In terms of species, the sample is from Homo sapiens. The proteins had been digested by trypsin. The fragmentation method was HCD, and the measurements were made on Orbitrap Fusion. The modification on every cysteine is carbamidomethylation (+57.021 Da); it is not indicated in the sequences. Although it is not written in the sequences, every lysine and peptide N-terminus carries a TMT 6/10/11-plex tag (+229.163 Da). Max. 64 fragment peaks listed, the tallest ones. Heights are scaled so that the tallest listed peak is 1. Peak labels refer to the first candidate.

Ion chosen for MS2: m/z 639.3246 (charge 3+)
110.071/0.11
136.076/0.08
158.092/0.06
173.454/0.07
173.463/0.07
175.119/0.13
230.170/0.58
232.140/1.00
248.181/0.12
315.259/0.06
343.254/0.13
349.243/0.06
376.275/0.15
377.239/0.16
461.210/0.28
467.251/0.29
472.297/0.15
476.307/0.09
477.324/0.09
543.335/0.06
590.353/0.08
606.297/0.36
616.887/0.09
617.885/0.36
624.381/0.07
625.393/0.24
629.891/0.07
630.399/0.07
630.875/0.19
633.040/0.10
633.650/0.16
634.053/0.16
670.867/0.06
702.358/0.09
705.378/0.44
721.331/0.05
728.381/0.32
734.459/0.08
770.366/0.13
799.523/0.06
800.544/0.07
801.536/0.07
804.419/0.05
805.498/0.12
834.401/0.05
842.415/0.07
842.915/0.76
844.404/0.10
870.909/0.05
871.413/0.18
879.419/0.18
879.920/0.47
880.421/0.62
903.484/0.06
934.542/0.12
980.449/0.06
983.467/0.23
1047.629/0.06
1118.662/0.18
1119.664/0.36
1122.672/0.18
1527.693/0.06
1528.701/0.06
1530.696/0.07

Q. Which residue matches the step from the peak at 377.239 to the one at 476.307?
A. The spacing of 99.068 matches valine (V), whose residue mass is 99.068.

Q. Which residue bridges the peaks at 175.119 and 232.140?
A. Spacing 57.021 -> glycine (G), residue mass 57.021.

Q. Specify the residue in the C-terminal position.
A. That is arginine (R).

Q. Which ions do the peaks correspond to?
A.
* 136.076 = imm. Y
* 158.092 = y1-NH3
* 175.119 = y1
* 230.170 = whole tag
* 232.140 = y2
* 349.243 = a1
* 377.239 = b1
* 461.210 = y4
* 467.251 = y6(2+)
* 476.307 = b2
* 590.353 = b3
* 606.297 = y8(2+)
* 633.650 = precursor-NH3(3+)
* 670.867 = b7(2+)
* 702.358 = DKDN internal
* 705.378 = b4
* 728.381 = b8(2+)
* 770.366 = y11(2+)
* 834.401 = b10-NH3(2+)
* 842.915 = b10(2+)
* 983.467 = b6

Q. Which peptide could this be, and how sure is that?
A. FVNDYDKDNDGR, 99%

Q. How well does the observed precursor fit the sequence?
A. The m/z should be 639.3232 in theory, so the error is +2.2 ppm.